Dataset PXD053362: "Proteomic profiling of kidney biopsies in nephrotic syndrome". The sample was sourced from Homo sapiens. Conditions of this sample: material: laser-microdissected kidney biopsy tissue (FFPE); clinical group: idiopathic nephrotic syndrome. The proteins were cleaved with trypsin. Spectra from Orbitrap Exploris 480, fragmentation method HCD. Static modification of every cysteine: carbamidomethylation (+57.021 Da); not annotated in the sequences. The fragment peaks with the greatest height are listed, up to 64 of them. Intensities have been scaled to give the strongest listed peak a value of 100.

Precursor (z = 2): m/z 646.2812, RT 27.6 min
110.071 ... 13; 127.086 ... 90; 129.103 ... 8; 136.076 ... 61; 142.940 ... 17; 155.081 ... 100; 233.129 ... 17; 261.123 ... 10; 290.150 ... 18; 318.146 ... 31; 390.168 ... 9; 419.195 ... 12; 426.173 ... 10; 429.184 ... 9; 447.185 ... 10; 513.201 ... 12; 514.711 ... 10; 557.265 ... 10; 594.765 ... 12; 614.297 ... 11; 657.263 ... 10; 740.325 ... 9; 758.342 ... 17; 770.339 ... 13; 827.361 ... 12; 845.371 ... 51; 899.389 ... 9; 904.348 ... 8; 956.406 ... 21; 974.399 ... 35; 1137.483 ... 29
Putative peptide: GPYESGSGHSSGLG - 90%
Modified residues: none
Calculated monoisotopic mass: 1290.5477 Da
Precursor error: +0.1 ppm
Matched intensity: 84%
Backbone bonds with an ion: 6 of 13
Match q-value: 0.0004
Source protein: Hornerin (HRNR, Q86YZ3)
Taxon: Homo sapiens
Precursor neutral mass: 1290.548 Da
Cleavage: one end was not made by the enzyme
Fragment annotation:
m/z 557.265: y6
m/z 614.297: y7
m/z 758.342: y9
m/z 845.371: y10
m/z 974.399: y11
m/z 1137.483: y12
m/z 155.081: b2
m/z 318.146: b3
m/z 447.185: b4
m/z 740.325: y9-H2O
m/z 827.361: y10-H2O
m/z 956.406: y11-H2O
m/z 429.184: b4-H2O
m/z 514.711: b11-H2O++
m/z 127.086: a2
m/z 290.150: a3
m/z 233.129: internal PY-CO
m/z 261.123: internal PY
m/z 390.168: internal PYE
m/z 110.071: immonium H
m/z 136.076: immonium Y